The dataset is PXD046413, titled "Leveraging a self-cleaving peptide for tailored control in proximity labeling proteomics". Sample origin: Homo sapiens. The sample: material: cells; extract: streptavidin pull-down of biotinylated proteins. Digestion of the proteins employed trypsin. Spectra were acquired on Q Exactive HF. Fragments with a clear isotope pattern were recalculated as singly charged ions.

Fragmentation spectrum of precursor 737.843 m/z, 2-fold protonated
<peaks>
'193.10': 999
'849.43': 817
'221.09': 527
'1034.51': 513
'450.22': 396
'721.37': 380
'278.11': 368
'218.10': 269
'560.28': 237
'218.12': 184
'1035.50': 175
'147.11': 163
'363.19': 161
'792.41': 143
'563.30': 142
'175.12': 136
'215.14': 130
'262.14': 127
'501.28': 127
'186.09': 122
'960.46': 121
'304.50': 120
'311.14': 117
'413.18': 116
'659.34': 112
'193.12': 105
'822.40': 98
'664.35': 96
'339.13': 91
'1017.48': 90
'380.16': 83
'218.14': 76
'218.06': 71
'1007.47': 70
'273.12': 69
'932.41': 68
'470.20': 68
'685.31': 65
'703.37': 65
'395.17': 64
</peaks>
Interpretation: GYGYGQGAGTLSTDK 99%
Molecular formula: C63H95N17O24; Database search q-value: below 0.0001; Taxon: Homo sapiens; Order not shown by the fragments: G1-Y2, G5-Q6
Peaks accounted for:
<peaks>
'193.10': 999 "a2"
'849.43': 817 "y9"
'221.09': 527 "b2"
'1034.51': 513 "y11"
'450.22': 396 "y4"
'721.37': 380 "y7"
'278.11': 368 "b3"
'218.10': 269 "?"
'560.28': 237 "?"
'218.12': 184 "?"
'1035.50': 175 "?"
'147.11': 163 "y1"
'363.19': 161 "y3"
'792.41': 143 "y8"
'563.30': 142 "y5"
'175.12': 136 "?"
'215.14': 130 "int(TL)"
'262.14': 127 "y2"
'501.28': 127 "?"
'186.09': 122 "int(GQ)"
'960.46': 121 "y10-17"
'304.50': 120 "?"
'311.14': 117 "?"
'413.18': 116 "?"
'659.34': 112 "?"
'193.12': 105 "?"
'822.40': 98 "?"
'664.35': 96 "y6"
'339.13': 91 "?"
'1017.48': 90 "y11-17"
'380.16': 83 "?"
'218.14': 76 "?"
'218.06': 71 "?"
'1007.47': 70 "?"
'273.12': 69 "?"
'932.41': 68 "?"
'470.20': 68 "?"
'685.31': 65 "?"
'703.37': 65 "y7-18"
'395.17': 64 "?"
</peaks>